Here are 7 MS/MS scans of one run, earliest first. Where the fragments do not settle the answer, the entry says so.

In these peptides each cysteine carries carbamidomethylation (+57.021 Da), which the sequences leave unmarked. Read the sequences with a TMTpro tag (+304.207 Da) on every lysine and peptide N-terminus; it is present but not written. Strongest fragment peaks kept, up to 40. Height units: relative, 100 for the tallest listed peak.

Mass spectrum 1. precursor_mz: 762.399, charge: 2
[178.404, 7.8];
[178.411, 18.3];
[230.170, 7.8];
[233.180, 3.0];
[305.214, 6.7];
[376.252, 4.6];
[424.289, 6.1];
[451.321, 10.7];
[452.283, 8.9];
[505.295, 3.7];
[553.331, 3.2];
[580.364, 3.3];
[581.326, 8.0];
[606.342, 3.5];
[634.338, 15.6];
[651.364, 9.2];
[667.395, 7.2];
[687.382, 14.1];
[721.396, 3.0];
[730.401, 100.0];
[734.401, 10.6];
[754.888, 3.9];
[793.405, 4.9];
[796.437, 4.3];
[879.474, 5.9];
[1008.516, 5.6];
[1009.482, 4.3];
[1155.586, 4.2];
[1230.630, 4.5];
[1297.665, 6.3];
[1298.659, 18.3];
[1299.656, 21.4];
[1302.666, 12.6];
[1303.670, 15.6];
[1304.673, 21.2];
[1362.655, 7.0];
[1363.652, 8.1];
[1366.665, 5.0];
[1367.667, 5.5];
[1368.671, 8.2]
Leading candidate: FEM(+15.99)ESEK
Assignment confidence: 0.90
From protein: Gastrotropin (FABP6, P51161) | Residues the ladder does not order: none
Assignments: 730.401 precursor-CH4SO++, 451.321 y1, 452.283 b1, 581.326 b2, 667.395 y3, 305.214 intact tag, 424.289 a1, 879.474 y5-CH4SO, 1008.516 y6-CH4SO, 793.405 b4-CH4SO, 1009.482 b6-CH4SO, 796.437 y4, 580.364 y2, 553.331 a2

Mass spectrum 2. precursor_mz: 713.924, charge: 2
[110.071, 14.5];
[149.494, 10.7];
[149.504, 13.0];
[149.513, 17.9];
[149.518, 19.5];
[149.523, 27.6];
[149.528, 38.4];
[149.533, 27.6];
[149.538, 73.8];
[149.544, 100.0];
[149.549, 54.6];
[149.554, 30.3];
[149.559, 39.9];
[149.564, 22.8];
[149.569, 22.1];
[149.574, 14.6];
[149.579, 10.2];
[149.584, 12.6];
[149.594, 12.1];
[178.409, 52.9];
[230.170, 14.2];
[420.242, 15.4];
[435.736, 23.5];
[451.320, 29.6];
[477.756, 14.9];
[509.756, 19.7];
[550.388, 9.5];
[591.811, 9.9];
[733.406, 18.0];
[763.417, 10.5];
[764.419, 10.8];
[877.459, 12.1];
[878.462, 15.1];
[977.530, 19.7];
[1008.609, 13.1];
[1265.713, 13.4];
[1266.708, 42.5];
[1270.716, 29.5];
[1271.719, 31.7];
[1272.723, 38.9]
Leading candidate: SEIENVK
Assignment confidence: 0.70
Not ruled out: something unlisted (0.30)
Assignments: 451.320 y1, 877.459 b5, 763.417 b4, 550.388 y2

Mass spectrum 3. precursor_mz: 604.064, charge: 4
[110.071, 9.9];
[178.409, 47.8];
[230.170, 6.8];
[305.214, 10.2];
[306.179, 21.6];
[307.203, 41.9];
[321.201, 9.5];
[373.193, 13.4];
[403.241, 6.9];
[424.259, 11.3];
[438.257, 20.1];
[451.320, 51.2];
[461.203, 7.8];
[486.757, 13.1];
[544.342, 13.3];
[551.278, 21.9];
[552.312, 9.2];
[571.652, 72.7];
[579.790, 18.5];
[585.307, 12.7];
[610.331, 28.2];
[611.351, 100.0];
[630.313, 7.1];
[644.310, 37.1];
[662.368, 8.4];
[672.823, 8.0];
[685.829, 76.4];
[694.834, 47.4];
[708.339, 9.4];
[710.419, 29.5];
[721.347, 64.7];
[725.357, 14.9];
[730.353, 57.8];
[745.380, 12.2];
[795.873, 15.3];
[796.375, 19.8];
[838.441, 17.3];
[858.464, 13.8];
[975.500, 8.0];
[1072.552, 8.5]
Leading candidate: SSEHINEGETAMLVCK
Assignment confidence: 0.99
From protein: Basigin (BSG, P35613) | Residues the ladder does not order: S1-H4
Assignments: 611.351 y2, 685.829 b10-H2O++, 721.347 b11-H2O++, 730.353 b11++, 451.320 y1, 694.834 b10++, 644.310 b9++, 710.419 y3, 551.278 b7++, 306.179 y2++, 796.375 b12++ 13C, 579.790 b8++, 795.873 b12++, 858.464 b5, 373.193 b4++, 486.757 b6++, 745.380 b4, 305.214 intact tag, 110.071 imm. H

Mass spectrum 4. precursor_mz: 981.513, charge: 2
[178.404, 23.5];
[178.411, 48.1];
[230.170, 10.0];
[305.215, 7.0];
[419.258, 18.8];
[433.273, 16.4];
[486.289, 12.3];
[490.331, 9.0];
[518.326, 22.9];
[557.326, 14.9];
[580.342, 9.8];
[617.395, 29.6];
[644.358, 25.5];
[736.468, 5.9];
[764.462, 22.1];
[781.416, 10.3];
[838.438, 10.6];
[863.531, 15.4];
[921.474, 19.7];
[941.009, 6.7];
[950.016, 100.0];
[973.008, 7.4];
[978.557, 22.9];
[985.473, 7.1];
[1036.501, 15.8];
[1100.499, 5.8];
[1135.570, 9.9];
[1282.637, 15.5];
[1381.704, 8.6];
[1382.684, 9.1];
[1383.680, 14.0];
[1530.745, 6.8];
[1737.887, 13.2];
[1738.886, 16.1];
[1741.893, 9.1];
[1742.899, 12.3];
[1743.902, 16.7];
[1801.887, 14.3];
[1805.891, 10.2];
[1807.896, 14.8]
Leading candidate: QFPLEESSCEK
Assignment confidence: 0.90
From protein: F-box only protein 38 (FBXO38, Q6PIJ6) | Residues the ladder does not order: P3-C9, E10-K11
Assignments: 433.273 b1, 1383.680 b9 13C, 580.342 b2, 1382.684 b9, 973.008 precursor-NH3++, 305.215 intact tag

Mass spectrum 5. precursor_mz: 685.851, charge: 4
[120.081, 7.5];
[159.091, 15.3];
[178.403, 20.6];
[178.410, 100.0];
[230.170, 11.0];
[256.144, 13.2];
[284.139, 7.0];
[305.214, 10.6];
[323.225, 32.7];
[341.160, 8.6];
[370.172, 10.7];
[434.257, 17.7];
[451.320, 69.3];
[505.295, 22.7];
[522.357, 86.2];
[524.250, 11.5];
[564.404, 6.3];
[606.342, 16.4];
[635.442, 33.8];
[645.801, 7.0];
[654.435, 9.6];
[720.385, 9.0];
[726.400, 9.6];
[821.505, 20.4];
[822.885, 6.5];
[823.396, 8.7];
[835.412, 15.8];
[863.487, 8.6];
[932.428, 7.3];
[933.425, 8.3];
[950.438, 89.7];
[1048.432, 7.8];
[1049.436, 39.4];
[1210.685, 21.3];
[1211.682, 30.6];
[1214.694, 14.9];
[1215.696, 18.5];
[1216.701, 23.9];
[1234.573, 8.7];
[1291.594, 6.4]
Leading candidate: EATNDDPWGPSGQLM(+15.99)GEIAK
Assignment confidence: 0.99
From protein: Clathrin interactor 1 (CLINT1, Q14677) | Residues the ladder does not order: P7-M15, G16-E17
Assignments: 950.438 b6, 522.357 y2, 451.320 y1, 635.442 y3, 505.295 b2, 821.505 y5, 434.257 b1, 606.342 b3, 835.412 b5, 159.091 imm. W, 256.144 int(PW-CO), 370.172 int(PSGQ), 305.214 intact tag, 720.385 b4, 341.160 int(PWG), 933.425 b6-H2O 13C, 932.428 b6-H2O, 284.139 int(PW)

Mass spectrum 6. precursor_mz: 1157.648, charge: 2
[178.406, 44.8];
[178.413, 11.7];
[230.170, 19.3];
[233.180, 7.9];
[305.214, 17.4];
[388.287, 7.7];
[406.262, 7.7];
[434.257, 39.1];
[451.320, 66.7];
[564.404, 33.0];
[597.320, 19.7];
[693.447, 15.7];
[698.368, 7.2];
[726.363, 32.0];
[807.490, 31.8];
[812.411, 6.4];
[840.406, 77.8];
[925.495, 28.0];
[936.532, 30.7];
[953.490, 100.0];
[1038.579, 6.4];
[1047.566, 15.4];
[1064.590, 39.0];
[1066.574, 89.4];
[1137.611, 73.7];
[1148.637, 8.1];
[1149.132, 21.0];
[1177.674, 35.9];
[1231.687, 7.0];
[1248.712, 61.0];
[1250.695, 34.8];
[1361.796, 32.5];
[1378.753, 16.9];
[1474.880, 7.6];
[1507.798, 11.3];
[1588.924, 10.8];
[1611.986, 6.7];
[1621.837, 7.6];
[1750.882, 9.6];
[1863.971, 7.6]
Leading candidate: EYENIIALQENELK
Assignment confidence: 0.99
From protein: Nucleobindin-2 (NUCB2, P80303) | Residues the ladder does not order: none
Assignments: 953.490 b5, 1066.574 b6, 840.406 b4, 1137.611 b7, 451.320 y1, 1248.712 y8, 434.257 b1, 1064.590 y6, 1177.674 y7, 1250.695 b8, 564.404 y2, 1361.796 y9, 726.363 b3, 807.490 y4, 936.532 y5, 925.495 a5, 1149.132 precursor-NH3++, 597.320 b2, 305.214 intact tag, 1378.753 b9, 693.447 y3, 1047.566 y6-NH3, 1507.798 b10, 1588.924 y11, 1750.882 b12, 1148.637 precursor-H2O++, 406.262 a1, 1474.880 y10, 1863.971 b13, 1621.837 b11, 698.368 a3, 1231.687 y8-NH3, 1038.579 a6, 812.411 a4

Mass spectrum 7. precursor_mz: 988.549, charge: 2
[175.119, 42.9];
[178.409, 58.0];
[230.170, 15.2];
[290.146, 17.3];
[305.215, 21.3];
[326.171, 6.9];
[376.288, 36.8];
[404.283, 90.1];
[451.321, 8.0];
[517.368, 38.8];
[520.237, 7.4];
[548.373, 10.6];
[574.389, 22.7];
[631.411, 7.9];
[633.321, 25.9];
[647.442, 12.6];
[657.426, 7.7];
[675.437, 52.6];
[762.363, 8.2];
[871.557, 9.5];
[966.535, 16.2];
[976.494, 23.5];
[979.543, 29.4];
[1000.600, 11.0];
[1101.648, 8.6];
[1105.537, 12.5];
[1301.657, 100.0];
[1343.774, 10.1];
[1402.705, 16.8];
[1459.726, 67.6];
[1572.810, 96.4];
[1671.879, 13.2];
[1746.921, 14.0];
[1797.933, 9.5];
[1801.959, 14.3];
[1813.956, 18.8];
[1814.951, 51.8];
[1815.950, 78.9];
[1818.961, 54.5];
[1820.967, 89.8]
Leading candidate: VLGTPVETIELTEDR
Assignment confidence: 0.99
From protein: Multifunctional protein CAD (CAD, P27708) | Residues the ladder does not order: P5-V6, T12-E13
Assignments: 1301.657 y11, 1572.810 y14, 404.283 b1, 1459.726 y13, 675.437 b4, 175.119 y1, 517.368 b2, 376.288 a1, 979.543 precursor-H2O++, 633.321 y5, 976.494 y8, 574.389 b3, 305.215 intact tag, 290.146 y2, 1402.705 y12, 647.442 a4, 1105.537 y9, 1000.600 b7, 1343.774 b10, 871.557 b6, 1101.648 b8, 762.363 y6, 657.426 b4-H2O, 520.237 y4, 326.171 int(PVE)

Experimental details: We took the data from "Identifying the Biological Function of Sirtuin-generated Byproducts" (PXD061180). The sample originates from Homo sapiens. The study asks whether O-acetyl-ADP-ribose, a byproduct of sirtuin deacetylation, and related metabolites bind proteins. HCT116 cell lysates were treated with water or each metabolite, heated over a temperature gradient, and the soluble proteome was quantified in one TMTpro multiplex using a proteome integral solubility (PISA) assay. The runs are basic reversed-phase fractions of that single multiplex. Experimental condition: strain: HCT116; material: cell lysate; extract: soluble fraction after 48-58 °C heat gradient; multiplexed treatments: water control, O-acetyl-ADP-ribose, ADP-ribose, nicotinamide, NAD, AMP (1 mM each). Cleaved with trypsin. Instrument: Orbitrap Fusion Lumos, HCD.